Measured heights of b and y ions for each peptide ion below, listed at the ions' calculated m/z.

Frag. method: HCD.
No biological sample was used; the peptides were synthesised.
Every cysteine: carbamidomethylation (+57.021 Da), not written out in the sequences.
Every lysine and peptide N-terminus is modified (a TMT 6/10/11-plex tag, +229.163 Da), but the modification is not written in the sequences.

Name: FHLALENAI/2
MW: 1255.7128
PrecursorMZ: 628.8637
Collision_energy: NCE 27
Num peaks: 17
203.139 40 y2
317.182 60 y3
349.713 220 b4++
377.239 20 b1
406.255 160 b5++
446.225 30 y4
470.776 390 b6++
514.298 140 b2
527.798 949 b7++
559.309 20 y5
563.316 999 b8++
627.382 100 b3
630.346 10 y6
698.419 160 b4
811.503 110 b5
940.545 100 b6
1054.588 20 b7

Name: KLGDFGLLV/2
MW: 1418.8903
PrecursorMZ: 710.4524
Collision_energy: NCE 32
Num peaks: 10
231.170 70 y2
436.784 380 b4++
510.318 70 b5++
538.829 350 b6++
587.428 30 b1
595.371 999 b7++
651.913 669 b8++
872.561 30 b4
1076.651 30 b6
1189.734 50 b7

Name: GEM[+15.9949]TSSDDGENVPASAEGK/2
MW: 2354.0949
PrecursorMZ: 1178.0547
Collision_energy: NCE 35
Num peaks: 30
287.192 40 b1
376.276 80 y1
416.234 120 b2
433.297 310 y2
562.340 130 y3
563.270 20 b3
633.377 110 y4
664.317 30 b4
720.409 150 y5
751.349 30 b5
791.446 50 y6
838.381 20 b6
888.499 999 y7
953.408 80 b7
987.567 100 y8
1068.435 140 b8
1101.610 90 y9
1125.457 10 b9
1230.653 20 y10
1254.499 40 b10
1287.674 260 y11
1368.542 110 b11
1402.701 120 y12
1467.611 120 b12
1517.728 30 y13
1604.760 40 y14
1635.701 10 b14
1691.792 40 y15
1792.840 10 y16
1922.812 10 b17

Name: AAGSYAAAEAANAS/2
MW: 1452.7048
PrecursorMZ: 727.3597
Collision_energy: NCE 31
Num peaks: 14
177.087 61 y2
291.130 102 y3
301.207 61 b1
362.167 41 y4
372.244 41 b2
429.266 41 b3
516.298 102 b4
679.361 285 b5
750.398 755 b6
821.435 999 b7
892.473 530 b8
1021.515 489 b9
1092.552 265 b10
1163.589 184 b11

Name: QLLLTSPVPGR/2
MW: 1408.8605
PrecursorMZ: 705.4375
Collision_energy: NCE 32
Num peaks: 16
175.119 440 y1
329.193 589 y3
358.229 999 b1
471.313 709 b2
525.314 270 y5
584.397 779 b3
612.346 280 y6
697.481 549 b4
713.394 589 y7
798.529 380 b5
826.478 629 y8
885.561 410 b6
939.562 659 y9
982.613 60 b7
1052.646 829 y10
1081.682 689 b8

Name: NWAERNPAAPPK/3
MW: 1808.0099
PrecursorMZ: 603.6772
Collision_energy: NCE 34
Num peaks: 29
237.168 50 y2++
285.694 470 y3++
344.213 140 b1
376.276 380 y1
405.258 20 y6++
443.740 420 b5++
473.328 400 y2
500.762 519 b6++
530.292 70 b2
540.330 200 y8++
549.288 100 b7++
570.381 999 y3
584.807 470 b8++
601.330 120 b3
604.851 30 y9++
620.325 649 b9++
640.370 90 y10++
641.418 300 y4
668.852 100 b10++
712.456 40 y5
717.378 10 b11++
730.372 140 b4
733.409 120 y11++
809.508 170 y6
886.473 20 b5
923.551 40 y7
1000.516 20 b6
1168.606 20 b8
1239.643 110 b9

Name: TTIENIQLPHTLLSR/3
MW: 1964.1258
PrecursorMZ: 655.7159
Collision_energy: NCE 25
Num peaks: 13
412.243 533 y7++
468.785 67 y8++
545.350 133 b3
589.367 133 y5
674.392 133 b4
726.426 67 y6
788.435 533 b5
823.478 999 y7
901.519 200 b6
936.562 200 y8
1029.578 266 b7
1064.621 133 y9
1142.662 200 b8

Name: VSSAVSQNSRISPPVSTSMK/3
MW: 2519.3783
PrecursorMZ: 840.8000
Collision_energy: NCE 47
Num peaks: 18
329.239 779 b1
376.276 899 y1
416.271 380 b2
503.303 589 b3
507.316 240 y2
574.340 999 b4
594.348 280 y3
623.341 110 b10++
673.408 649 b5
695.396 180 y4
760.440 180 b6
782.428 250 y5
888.499 80 b7
978.549 120 y7
1002.542 110 b8
1075.602 100 y8
1089.574 140 b9
1162.634 60 y9

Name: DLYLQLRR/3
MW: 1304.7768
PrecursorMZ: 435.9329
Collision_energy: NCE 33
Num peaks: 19
166.114 10 y2++
175.119 679 y1
222.656 50 y3++
286.685 60 y4++
331.220 40 y2
343.227 80 y5++
345.197 440 b1
424.759 100 y6++
444.304 100 y3
458.281 999 b2
481.301 729 y7++
566.340 210 b7++
572.363 90 y4
621.345 799 b3
685.447 30 y5
734.429 150 b4
848.510 10 y6
862.487 50 b5
975.571 20 b6

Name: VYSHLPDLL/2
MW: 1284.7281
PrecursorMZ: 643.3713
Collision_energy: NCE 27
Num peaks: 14
245.186 80 y2
329.239 20 b1
358.700 180 b4++
360.213 20 y3
415.242 270 b5++
457.266 999 y4
463.768 50 b6++
492.302 20 b2
521.282 659 b7++
570.350 110 y5
577.824 679 b8++
579.334 40 b3
716.393 280 b4
829.477 719 b5

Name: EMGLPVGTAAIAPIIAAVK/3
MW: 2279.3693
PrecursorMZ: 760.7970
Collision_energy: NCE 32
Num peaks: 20
376.276 318 y1
470.823 143 y7++
475.344 263 y2
506.342 44 y8++
546.381 318 y3
547.275 22 b3
617.418 373 y4
660.359 373 b4
730.502 230 y5
843.586 55 y6
856.480 143 b6
913.501 66 b7
940.639 999 y7
1011.676 241 y8
1014.549 44 b8
1085.586 77 b9
1124.760 66 y9
1156.623 263 b10
1269.707 121 b11
1340.745 274 b12

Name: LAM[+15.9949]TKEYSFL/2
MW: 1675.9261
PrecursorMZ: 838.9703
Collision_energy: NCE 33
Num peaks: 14
279.170 80 y2
343.254 999 b1
414.291 539 b2
510.320 160 b5++
561.327 140 b3
574.841 480 b6++
656.373 619 b7++
662.374 60 b4
699.889 859 b8++
773.423 719 b9++
1015.566 340 y6
1116.614 170 y7
1263.649 60 y8
1334.686 150 y9

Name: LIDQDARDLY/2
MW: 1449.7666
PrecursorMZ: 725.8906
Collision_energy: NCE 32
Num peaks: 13
343.254 228 b1
456.338 143 b2
521.298 114 b7++
571.365 457 b3
578.812 400 b8++
635.354 86 b9++
637.330 999 y5
699.424 86 b4
814.451 970 b5
880.416 342 y7
885.488 57 b6
995.443 114 y8
1108.527 228 y9

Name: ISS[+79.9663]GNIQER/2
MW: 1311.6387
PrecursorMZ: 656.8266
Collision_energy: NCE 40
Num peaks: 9
175.119 999 y1
304.162 140 y2
343.254 589 b1
430.286 180 b2
432.220 120 y3
545.304 90 y4
659.347 40 y5
716.369 240 y6
768.349 100 b5